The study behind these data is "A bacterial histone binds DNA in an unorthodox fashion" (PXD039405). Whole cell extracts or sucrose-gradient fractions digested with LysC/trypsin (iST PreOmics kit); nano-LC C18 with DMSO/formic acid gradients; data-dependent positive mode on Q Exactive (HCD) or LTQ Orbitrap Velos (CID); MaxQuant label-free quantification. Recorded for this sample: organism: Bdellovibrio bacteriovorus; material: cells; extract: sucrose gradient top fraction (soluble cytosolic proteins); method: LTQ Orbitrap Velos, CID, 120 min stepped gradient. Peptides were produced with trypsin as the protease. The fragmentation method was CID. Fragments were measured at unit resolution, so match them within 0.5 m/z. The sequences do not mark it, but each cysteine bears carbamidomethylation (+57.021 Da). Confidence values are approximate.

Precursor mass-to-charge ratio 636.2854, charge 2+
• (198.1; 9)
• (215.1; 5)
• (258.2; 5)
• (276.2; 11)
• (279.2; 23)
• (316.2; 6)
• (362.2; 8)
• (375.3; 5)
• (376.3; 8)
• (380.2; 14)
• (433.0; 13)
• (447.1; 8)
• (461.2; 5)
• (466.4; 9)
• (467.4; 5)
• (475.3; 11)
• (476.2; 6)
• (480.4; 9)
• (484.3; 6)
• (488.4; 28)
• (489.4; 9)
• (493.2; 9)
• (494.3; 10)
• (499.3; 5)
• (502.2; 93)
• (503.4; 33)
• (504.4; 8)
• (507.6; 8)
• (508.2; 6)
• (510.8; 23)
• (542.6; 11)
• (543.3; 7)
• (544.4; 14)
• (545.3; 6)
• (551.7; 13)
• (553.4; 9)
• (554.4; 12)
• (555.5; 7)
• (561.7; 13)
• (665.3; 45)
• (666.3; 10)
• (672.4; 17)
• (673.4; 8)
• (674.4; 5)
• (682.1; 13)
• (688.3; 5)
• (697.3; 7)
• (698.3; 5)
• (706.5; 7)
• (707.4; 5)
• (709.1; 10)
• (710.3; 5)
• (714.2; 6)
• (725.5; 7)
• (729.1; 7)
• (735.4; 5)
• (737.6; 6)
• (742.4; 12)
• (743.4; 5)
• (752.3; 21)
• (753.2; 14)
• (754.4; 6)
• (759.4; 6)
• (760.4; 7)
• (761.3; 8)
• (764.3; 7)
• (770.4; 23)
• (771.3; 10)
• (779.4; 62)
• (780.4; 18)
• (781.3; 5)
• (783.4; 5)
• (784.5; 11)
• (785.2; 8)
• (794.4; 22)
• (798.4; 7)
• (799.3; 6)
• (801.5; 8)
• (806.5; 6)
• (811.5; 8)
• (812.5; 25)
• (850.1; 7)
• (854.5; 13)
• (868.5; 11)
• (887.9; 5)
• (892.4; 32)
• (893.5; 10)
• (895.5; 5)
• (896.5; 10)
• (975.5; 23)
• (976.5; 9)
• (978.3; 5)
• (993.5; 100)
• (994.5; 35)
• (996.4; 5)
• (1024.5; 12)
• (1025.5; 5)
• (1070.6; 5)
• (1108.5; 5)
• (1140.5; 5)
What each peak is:
mz,ion
276.2,y2 +EK
502.2,y4 +PE
665.3,y5 +Y
779.4,y6 +N
892.4,y7 +L
993.5,y8 +T
1140.5,y9 +M(+15.99)
279.2,b2 +MM(+15.99)
380.2,b3 +T
493.2,b4 +L
770.4,b6 +NY
996.4,b8 +PE
258.2,y2-H2O
484.3,y4-H2O
761.3,y6-H2O
975.5,y8-H2O
362.2,b3-H2O
475.3,b4-H2O
752.3,b6-H2O
978.3,b8-H2O
1108.5,b9-NH3
503.4,y4 iso1
666.3,y5 iso1
771.3,b6 iso1
780.4,y6 iso1
893.5,y7 iso1
994.5,y8 iso1
Likeliest peptide: MM(+15.99)TLNYPEEK
Certainty: 0.55
Alternatives: M(+15.99)MTLNYPEEK - 0.40
Positional isomers that this scan does not fully resolve.
Species: Bdellovibrio bacteriovorus
Measured neutral mass: 1270.556 Da